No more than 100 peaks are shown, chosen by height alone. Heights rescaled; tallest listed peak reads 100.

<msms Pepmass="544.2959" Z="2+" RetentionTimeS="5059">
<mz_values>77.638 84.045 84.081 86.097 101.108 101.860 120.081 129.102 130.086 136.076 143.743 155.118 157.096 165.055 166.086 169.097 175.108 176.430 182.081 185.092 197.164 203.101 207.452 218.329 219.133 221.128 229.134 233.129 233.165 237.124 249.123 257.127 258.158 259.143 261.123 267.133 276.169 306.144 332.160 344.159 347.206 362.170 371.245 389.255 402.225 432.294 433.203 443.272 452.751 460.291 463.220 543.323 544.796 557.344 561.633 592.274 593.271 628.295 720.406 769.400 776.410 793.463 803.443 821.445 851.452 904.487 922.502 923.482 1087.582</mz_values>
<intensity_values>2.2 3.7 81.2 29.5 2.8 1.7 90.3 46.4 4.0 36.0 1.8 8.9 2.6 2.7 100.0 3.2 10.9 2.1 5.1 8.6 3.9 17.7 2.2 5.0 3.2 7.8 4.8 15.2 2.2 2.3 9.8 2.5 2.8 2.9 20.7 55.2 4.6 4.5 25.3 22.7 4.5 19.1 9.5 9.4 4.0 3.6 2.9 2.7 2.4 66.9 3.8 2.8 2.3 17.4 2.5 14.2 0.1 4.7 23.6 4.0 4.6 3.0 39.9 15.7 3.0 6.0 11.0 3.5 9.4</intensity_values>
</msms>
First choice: KFLAPYTTF, very high, 99%
Theoretical neutral mass: 1086.5750 Da
Precursor error: +2.1 ppm
Explained intensity: 81%
Backbone bonds with an ion: 7 of 8
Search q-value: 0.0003
Protein match: Proteasomal ATPase-associated factor 1 (PAAF1, Q9BRP4)
Location: 79-87
Order not fixed by the main ion series: K1-F2
Interpreted peaks: imm(K-NH3) = 84.08; imm(L/I) = 86.10; a1 = 101.11; imm(F) = 120.08; imm(Y) = 136.08; y1 = 166.09; AP internal = 169.10; TT-CO internal = 175.11; TT-H2O internal = 185.09; TT internal = 203.10; PY-CO internal = 233.13; y2-H2O = 249.12; b2-H2O = 258.16; b2-NH3 = 259.14; PY internal = 261.12; y2 = 267.13; b2 = 276.17; APY internal = 332.16; PYT-H2O internal = 344.16; PYT internal = 362.17; b3-H2O = 371.25; b3 = 389.26; b7-H2O(2+) = 402.23; a4 = 432.29; b8-H2O(2+) = 452.75; b4 = 460.29; PYTT internal = 463.22; b5 = 557.34; y5 = 628.30; b6 = 720.41; b7-H2O = 803.44; b8-H2O = 904.49; b8 = 922.50; prec = 1087.58

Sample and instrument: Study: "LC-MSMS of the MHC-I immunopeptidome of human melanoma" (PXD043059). Sample organism: Homo sapiens. The sample: extract: MHC class I immunoprecipitated peptides. The peptides went into the measurement without being digested by a protease. The spectra were recorded on orbitrap.